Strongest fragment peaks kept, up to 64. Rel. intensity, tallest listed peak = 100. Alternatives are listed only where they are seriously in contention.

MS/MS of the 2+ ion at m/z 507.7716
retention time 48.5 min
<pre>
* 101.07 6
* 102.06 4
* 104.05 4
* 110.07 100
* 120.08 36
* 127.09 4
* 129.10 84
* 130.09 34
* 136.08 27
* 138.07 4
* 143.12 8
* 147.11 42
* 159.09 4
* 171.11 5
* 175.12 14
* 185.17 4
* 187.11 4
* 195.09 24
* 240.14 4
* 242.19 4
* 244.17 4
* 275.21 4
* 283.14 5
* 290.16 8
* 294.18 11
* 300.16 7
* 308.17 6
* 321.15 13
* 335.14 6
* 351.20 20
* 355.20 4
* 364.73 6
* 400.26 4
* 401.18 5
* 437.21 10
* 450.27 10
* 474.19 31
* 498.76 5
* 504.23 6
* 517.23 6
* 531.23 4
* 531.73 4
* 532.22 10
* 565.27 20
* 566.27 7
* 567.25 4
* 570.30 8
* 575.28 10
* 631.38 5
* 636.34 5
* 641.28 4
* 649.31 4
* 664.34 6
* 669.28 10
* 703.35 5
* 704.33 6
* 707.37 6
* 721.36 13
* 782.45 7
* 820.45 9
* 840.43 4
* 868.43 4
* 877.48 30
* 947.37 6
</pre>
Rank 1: HGLEQVGFK
P(correct): 0.99
Other possibilities: none in contention
PTMs: none | Formula: C46H71N13O13 | Calculated monoisotopic mass: 1013.5294 Da | Bond coverage: 8 of 8 | Precursor neutral mass: 1013.529 Da | Residues the ladder does not order: none
Matched peaks: immonium Q 101.07, immonium E 102.06, immonium H 110.07, immonium F 120.08, y1-H2O 129.10, y1-NH3 130.09, int. GL-CO 143.12, y1 147.11, int. GL 171.11, b2 195.09, b5^2+ 283.14, b3-H2O 290.16, y2 294.18, int. GLE 300.16, b3 308.17, y3 351.20, b4 437.21, y4 450.27, parent-H2O^2+ 498.76, b5 565.27, a6 636.34, b6 664.34, b7-H2O 703.35, b7-NH3 704.33, y6 707.37, b7 721.36, y7 820.45, b8 868.43, y8 877.48

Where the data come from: The analysed material came from Dreissena rostriformis bugensis. Sample details: material: digestive gland. Digestion protease: trypsin. MS used: Q Exactive HF-X.